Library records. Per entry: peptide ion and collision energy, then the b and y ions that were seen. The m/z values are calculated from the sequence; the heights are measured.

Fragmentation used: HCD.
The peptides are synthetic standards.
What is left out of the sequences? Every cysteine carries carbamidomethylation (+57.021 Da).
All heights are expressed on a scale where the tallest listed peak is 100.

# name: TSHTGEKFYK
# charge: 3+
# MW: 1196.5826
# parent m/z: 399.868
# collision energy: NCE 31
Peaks
147.113(100) "y(1)"
189.087(32) "b(2)"
293.173(18) "y(4)++"
310.176(83) "y(2)"
326.146(33) "b(3)"
386.205(7) "y(6)++"
427.194(6) "b(4)"
436.729(47) "y(7)++"
457.245(88) "y(3)"
484.215(9) "b(5)"
505.259(56) "y(8)++"
526.246(7) "b(9)++"
548.775(68) "y(9)++"
585.340(22) "y(4)"
714.382(7) "y(5)"
741.353(6) "b(7)"
771.404(42) "y(6)"
872.451(67) "y(7)"

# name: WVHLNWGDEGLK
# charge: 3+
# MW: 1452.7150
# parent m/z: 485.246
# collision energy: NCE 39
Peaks
147.113(84) "y(1)"
260.197(26) "y(2)"
317.218(63) "y(3)"
423.214(63) "b(3)"
446.261(66) "y(4)"
536.298(16) "b(4)"
561.288(32) "y(5)"
584.791(8) "y(10)++"
618.309(100) "y(6)"
634.325(11) "y(11)++"
650.341(13) "b(5)"
804.389(24) "y(7)"
918.432(16) "y(8)"
1031.516(13) "y(9)"

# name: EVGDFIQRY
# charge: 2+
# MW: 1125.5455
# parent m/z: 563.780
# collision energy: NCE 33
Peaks
182.081(6) "y(1)"
229.118(22) "b(2)"
290.166(2) "y(4)++"
338.182(42) "y(2)"
363.700(7) "y(5)++"
401.167(3) "b(4)"
466.241(100) "y(3)"
579.325(61) "y(4)"
726.393(53) "y(5)"
841.420(12) "y(6)"
898.442(93) "y(7)"
997.510(3) "y(8)"

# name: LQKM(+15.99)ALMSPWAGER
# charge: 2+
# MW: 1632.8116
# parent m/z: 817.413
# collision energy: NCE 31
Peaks
175.119(28) "y(1)"
242.150(56) "b(2)"
361.183(9) "y(3)"
370.245(9) "b(3)"
432.220(12) "y(4)"
517.280(12) "b(4)"
588.317(9) "b(5)"
665.836(6) "b(12)++"
696.842(62) "y(12)++"
701.401(12) "b(6)"
715.352(56) "y(6)"
760.871(6) "y(13)++"
802.384(81) "y(7)"
832.442(6) "b(7)"
933.425(100) "y(8)"
1046.509(47) "y(9)"
1117.546(75) "y(10)"
1202.606(6) "b(10)"
1264.581(34) "y(11)"
1392.676(19) "y(12)"

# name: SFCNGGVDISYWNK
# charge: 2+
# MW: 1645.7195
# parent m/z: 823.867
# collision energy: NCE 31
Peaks
147.113(24) "y(1)"
235.108(35) "b(2)"
261.156(66) "y(2)"
395.138(25) "b(3)"
447.235(72) "y(3)"
566.203(5) "b(5)"
610.298(37) "y(4)"
623.224(4) "b(6)"
697.330(100) "y(5)"
706.817(15) "y(12)++"
810.414(33) "y(6)"
837.320(5) "b(8)"
925.441(75) "y(7)"
1024.510(20) "y(8)"
1081.531(29) "y(9)"
1138.553(66) "y(10)"
1252.596(46) "y(11)"
1412.626(17) "y(12)"

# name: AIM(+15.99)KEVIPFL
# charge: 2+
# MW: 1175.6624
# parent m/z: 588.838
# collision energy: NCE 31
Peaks
132.102(12) "y(1)"
185.128(9) "b(2)"
279.170(25) "y(2)"
332.164(13) "b(3)"
376.223(100) "y(3)"
401.231(3) "b(7)++"
449.757(12) "b(8)++"
460.259(6) "b(4)"
489.307(7) "y(4)"
589.301(19) "b(5)"
688.370(38) "b(6)"
801.454(70) "b(7)"
845.513(2) "y(7)"
992.549(4) "y(8)"
1045.575(9) "b(9)"

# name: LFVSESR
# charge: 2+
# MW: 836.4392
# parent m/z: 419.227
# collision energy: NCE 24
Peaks
261.160(34) "b(2)"
262.151(7) "y(2)"
289.151(2) "y(5)++"
360.228(2) "b(3)"
362.685(2) "y(6)++"
391.194(3) "y(3)"
478.226(38) "y(4)"
577.294(100) "y(5)"
724.362(21) "y(6)"

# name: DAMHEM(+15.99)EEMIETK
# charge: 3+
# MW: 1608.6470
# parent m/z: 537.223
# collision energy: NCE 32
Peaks
147.113(55) "y(1)"
187.071(35) "b(2)"
245.647(3) "y(4)++"
248.160(100) "y(2)"
292.610(2) "b(5)++"
311.167(10) "y(5)++"
318.112(2) "b(3)"
366.128(6) "b(6)++"
377.203(36) "y(3)"
430.649(7) "b(7)++"
455.171(10) "b(4)"
490.287(51) "y(4)"
495.171(6) "b(8)++"
584.213(26) "b(5)"
621.328(76) "y(5)"
646.779(15) "y(10)++"
712.299(23) "y(11)++"
731.249(31) "b(6)"
747.817(3) "y(12)++"
750.370(22) "y(6)"
860.291(29) "b(7)"
879.413(12) "y(7)"
989.334(20) "b(8)"
1026.448(2) "y(8)"
1120.374(6) "b(9)"
1155.491(6) "y(9)"

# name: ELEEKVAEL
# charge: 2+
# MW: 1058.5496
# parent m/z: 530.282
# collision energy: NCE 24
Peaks
132.102(100) "y(1)"
243.134(69) "b(2)"
464.735(31) "b(8)++"
688.388(23) "y(6)"
799.420(28) "b(7)"
817.430(49) "y(7)"
928.462(55) "b(8)"

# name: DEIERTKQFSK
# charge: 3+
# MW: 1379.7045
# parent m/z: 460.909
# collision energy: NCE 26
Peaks
147.113(4) "y(1)"
234.145(2) "y(2)"
245.077(26) "b(2)"
381.213(2) "y(3)"
447.761(8) "y(7)++"
509.272(4) "y(4)"
512.283(32) "y(8)++"
568.825(100) "y(9)++"
617.807(2) "b(10)++"
633.346(8) "y(10)++"

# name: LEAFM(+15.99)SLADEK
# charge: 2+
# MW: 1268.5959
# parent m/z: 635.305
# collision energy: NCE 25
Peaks
147.113(26) "y(1)"
243.134(98) "b(2)"
276.155(25) "y(2)"
314.171(36) "b(3)"
391.182(20) "y(3)"
462.219(16) "y(4)"
478.723(11) "y(8)++"
514.242(26) "y(9)++"
575.304(9) "y(5)"
578.763(8) "y(10)++"
662.336(31) "y(6)"
809.371(38) "y(7)"
956.439(35) "y(8)"
1027.476(100) "y(9)"
1156.519(15) "y(10)"